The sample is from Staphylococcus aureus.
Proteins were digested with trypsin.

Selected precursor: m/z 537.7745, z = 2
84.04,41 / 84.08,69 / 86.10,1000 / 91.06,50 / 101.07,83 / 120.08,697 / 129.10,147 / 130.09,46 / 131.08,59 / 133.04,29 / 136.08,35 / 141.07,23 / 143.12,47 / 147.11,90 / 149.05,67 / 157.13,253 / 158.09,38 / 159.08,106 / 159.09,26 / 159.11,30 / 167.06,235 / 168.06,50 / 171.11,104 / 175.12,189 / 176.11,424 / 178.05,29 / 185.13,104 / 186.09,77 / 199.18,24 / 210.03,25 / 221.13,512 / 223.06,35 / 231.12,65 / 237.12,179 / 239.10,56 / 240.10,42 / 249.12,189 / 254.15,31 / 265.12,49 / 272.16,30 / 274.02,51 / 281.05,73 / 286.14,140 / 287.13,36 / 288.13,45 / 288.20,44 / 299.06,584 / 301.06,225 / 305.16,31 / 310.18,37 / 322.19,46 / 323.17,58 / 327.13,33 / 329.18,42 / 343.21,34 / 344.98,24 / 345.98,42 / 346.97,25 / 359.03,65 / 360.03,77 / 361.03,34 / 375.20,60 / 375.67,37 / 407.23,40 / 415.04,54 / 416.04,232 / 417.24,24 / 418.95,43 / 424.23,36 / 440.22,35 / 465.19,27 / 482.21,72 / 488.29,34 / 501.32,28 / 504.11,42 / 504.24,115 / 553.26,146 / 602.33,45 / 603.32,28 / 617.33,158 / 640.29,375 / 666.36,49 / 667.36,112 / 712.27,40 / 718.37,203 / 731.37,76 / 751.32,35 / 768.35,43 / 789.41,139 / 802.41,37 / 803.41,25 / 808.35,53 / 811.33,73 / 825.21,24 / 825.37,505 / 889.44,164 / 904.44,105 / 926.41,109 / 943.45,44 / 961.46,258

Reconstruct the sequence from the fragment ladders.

Converting the precursor at m/z 537.7745 (2+) to neutral mass gives 1073.534 Da.

y ladder, starting at 19.018 for water plus a proton, read from the C-terminus:
y1 175.12: +156.10 = R
y3 375.20: +200.08 = maybe A + E; order not shown
y4 504.24: +129.04 = E
y5 617.33: +113.09 = L/I
y6 718.37: +101.04 = T
y7 789.41: +71.04 = A
y8 904.44: +115.03 = D
y9 961.46: +57.02 = G
The whole peptide (MH+) lies 113.08 above the last y ion, matching L/I

For the b series, read from the N-terminus and start from a proton (1.007):
b2 171.11: +170.10 = maybe A + V, or G + L/I; order not shown
b3 286.14: +115.03 = D

The steps fix LGDATLE<gap 200.08>R, where a mass stands for residues that they leave open. Each L may be isoleucine.

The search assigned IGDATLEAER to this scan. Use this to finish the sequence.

The gap of 200.08 is AE, calculated 200.080.
The whole peptide comes to 1073.535 Da, against 1073.534 measured.

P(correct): 99%
Peak identities:
86.10	imm L/I
961.46	y9
718.37	y6
175.12	y1
617.33	y5
286.14	b3
789.41	y7
504.24	y4
904.44	y8
171.11	b2
375.20	y3
143.12	a2
943.45	y9-H2O
84.04	imm E-H2O
158.09	y1-NH3
287.13	y2-NH3
440.22	b5-H2O
Likely interfering peptide: FTGQSAC[+57.0215]FR (2+), giving b2 249.12, y2 322.19, y3 482.21, y4 553.26, y5 640.29, y6 768.35, y7 825.37, y8 926.41